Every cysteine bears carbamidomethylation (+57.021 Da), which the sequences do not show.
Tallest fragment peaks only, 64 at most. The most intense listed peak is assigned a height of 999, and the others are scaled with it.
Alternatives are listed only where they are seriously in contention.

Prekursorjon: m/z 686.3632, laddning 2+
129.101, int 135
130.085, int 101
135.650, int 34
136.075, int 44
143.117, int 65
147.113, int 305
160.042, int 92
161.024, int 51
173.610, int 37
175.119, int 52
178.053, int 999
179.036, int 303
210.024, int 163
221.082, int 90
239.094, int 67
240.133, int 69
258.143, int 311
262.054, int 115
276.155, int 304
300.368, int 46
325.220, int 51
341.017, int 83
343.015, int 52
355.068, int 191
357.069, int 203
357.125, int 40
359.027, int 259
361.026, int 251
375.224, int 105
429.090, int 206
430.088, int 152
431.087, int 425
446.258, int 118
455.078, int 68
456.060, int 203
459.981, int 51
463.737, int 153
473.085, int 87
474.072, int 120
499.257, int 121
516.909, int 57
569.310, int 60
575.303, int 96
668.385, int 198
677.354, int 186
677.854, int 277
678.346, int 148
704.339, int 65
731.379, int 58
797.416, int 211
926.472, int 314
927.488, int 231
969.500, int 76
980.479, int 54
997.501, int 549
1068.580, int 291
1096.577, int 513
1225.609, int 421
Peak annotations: 147.113 [y1 +K]; 276.155 [y2 +E]; 375.224 [y3 +V]; 446.258 [y4 +A]; 575.303 [y5 +E]; 704.339 [y6 +E]; 569.310 [b5]; 668.385 [b6 +V]; 797.416 [b7 +E]; 926.472 [b8 +E]; 463.737 [b8^2]; 997.501 [b9 +A]; 499.257 [b9^2]; 1096.577 [b10 +V]; 1225.609 [b11 +E]; 129.101 [y1-H2O]; 130.085 [y1-NH3]; 258.143 [y2-H2O]; 980.479 [b9-NH3]; 1068.580 [a10]; 677.354 [precursor-H2O^2]; 677.854 [precursor-NH3^2]
Likeliest peptide: RGNQIVEEAVEK (very high)
Calculated monoisotopic mass: 1370.7154 Da; Error: -2.6 ppm; Backbone bonds with an ion: 7 of 11; Neutral mass: 1370.712 Da

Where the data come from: Protease: trypsin. MS/MS on LTQ Orbitrap Elite, fragmentation by HCD.